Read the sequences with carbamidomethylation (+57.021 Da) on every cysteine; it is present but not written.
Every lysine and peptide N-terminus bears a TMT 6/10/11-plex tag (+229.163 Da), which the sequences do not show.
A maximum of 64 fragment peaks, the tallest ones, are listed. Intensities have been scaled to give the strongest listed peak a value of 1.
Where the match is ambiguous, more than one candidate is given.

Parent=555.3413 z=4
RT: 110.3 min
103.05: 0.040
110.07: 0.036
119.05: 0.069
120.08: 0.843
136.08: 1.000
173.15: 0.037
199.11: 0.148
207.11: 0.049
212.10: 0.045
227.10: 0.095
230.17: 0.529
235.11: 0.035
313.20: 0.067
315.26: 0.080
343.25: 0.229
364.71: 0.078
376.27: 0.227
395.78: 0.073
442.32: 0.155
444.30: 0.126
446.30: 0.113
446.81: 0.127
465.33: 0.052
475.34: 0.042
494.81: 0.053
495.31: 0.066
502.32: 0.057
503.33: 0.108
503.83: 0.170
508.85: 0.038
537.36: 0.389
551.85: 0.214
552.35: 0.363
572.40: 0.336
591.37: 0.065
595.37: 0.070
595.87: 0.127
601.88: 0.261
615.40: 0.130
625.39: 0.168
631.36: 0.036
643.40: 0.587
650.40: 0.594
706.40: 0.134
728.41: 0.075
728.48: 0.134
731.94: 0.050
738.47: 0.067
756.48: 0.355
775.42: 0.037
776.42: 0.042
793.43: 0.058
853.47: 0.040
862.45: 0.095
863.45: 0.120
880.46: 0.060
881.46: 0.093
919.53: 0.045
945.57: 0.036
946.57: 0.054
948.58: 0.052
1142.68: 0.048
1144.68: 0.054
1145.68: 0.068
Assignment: LVNSLYPEGSKPVK
Est. probability: 99%
Modifications: only the fixed ones
Monoisotopic mass: 2217.3341 Da
Precursor mass error: +0.9 ppm
Cleavages seen: 12 of 13
Protein match: Transgelin (Tagln, P37804)
Neutral mass: 2217.336 Da
Order not shown by the fragments: N3-S4
Peak assignments:
- imm(Y), 136.08
- internal-PE-CO, 199.11
- internal-PE, 227.10
- tag ion, 230.17
- a1, 315.26
- b1, 343.25
- y1, 376.27
- b2, 442.32
- y4++, 465.33
- y2, 475.34
- internal-GSK, 502.32
- y5++, 508.85
- y6++, 537.36
- y3, 572.40
- y7++, 601.88
- a4, 615.40
- b4-H2O, 625.39
- internal-EGSK, 631.36
- b4, 643.40
- y8++, 650.40
- internal-PEGSK, 728.41
- a5, 728.48
- y9++, 731.94
- b5-H2O, 738.47
- b5, 756.48
Probable co-eluting peptide: LTFDSSFSPNTGKK (4+, m/z 554.82): b2 444.30, b3 591.37, b4 706.40, b5 793.43, b6 880.46

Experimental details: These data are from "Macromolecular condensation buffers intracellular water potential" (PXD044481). The biological material was derived from Mus musculus. The sample: material: primary lung fibroblasts; tmt channels: control, hypoosmotic, hyperosmotic, low temperature, high temperature (duplicates) mixed in one run. Enzyme used for proteolysis: trypsin. Spectra from Q Exactive, fragmentation method HCD.